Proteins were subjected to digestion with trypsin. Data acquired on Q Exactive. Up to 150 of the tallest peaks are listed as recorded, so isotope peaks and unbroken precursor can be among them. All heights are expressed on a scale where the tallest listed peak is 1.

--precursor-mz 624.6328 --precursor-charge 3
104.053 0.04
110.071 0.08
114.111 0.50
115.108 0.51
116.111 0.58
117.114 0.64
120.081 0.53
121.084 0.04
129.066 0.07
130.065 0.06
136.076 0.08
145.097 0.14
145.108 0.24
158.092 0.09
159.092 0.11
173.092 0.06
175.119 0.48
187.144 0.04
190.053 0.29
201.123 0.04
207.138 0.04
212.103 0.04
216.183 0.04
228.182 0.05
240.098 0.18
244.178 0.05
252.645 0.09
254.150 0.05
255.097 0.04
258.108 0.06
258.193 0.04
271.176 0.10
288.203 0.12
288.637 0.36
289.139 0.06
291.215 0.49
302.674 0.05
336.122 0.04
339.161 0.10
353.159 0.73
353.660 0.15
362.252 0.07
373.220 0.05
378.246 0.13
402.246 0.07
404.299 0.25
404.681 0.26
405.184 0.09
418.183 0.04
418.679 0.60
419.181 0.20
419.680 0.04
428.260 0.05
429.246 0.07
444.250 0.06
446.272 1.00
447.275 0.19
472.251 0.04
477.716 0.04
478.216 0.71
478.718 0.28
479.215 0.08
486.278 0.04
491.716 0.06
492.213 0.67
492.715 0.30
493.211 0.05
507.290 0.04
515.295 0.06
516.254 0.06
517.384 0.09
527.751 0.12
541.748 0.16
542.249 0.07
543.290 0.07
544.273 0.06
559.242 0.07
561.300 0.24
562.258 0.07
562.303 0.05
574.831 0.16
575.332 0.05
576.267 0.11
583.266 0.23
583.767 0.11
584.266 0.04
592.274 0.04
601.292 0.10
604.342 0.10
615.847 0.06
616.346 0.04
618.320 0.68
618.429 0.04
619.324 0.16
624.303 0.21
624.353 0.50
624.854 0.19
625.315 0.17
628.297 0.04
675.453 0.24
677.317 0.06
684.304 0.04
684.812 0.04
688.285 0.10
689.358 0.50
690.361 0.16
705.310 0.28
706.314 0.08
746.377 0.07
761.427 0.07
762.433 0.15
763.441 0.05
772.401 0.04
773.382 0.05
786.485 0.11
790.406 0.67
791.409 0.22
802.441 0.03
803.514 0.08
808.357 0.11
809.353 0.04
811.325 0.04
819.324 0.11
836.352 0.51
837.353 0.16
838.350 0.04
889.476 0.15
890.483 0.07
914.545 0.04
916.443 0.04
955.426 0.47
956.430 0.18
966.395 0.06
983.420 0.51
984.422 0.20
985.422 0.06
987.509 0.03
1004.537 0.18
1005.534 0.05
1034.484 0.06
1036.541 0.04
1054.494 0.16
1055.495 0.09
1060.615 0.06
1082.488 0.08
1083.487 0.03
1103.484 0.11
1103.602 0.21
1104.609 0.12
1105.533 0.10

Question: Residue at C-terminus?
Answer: The residue is arginine (R).

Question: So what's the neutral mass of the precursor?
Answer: It comes to 1870.877 Da, via (m/z − 1.00728) × 3.

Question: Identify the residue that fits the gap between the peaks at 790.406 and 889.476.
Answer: A residue mass of 99.068, that of valine (V), matches the observed gap of 99.070.

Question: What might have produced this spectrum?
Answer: (itraq4)-C(cam)RDEMFVTAGN(deam)GTIR (99%)

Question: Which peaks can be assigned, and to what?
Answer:
y(4): 446.27
b(4)^2: 353.16
y(6): 618.32
b(6)^2: 492.21
y(8): 790.41
reporter: 117.11
b(5)^2: 418.68
reporter: 116.11
immonium F: 120.08
reporter: 115.11
b(6): 983.42
b(5): 836.35
y(7): 689.36
reporter: 114.11
y(1): 175.12
a(6): 955.43
b(3)^2: 288.64
b(6)^2 M+1: 492.72
b(4): 705.31
tag ion: 145.11
y(5): 561.30
b(8)-H2O^2: 583.27
y(8) M+1: 791.41
b(5)^2 M+1: 419.18
b(6) M+1: 984.42
y(4) M+1: 447.28
a(6) M+1: 956.43
b(5) M+1: 837.35
a(7): 1054.49
y(7) M+1: 690.36
y(6) M+1: 619.32
b(7)^2: 541.75
y(9): 889.48
b(4)^2 M+1: 353.66
internal TA-CO: 145.10
y(2): 288.20
b(8)-H2O^2 M+1: 583.77
b(3): 576.27
a(5): 808.36
b(5)-NH3: 819.32
b(4)-NH3: 688.29
y(2)-NH3: 271.18
y(6)-NH3: 601.29
y(1)-NH3: 158.09
a(7) M+1: 1055.50
b(4) M+1: 706.31
b(7): 1082.49
b(7)^2 M+1: 542.25
y(9) M+1: 890.48
y(5)-H2O: 543.29
y(4)-NH3: 429.25
internal AG: 129.07
b(3)-NH3: 559.24
b(6)-NH3: 966.40
y(5)-NH3: 544.27
b(6) M+2: 985.42
b(3)^2 M+1: 289.14
a(4): 677.32
internal TA: 173.09
y(4)-H2O: 428.26
y(5) M+1: 562.30
y(8)-NH3: 773.38
b(8)^2: 592.27
immonium M: 104.05
b(8)-H2O^2 M+2: 584.27
a(5) M+1: 809.35
y(8)-H2O: 772.40
immonium F M+1: 121.08
b(5) M+2: 838.35
internal VT: 201.12
y(10): 1036.54
b(5)^2 M+2: 419.68
b(7) M+1: 1083.49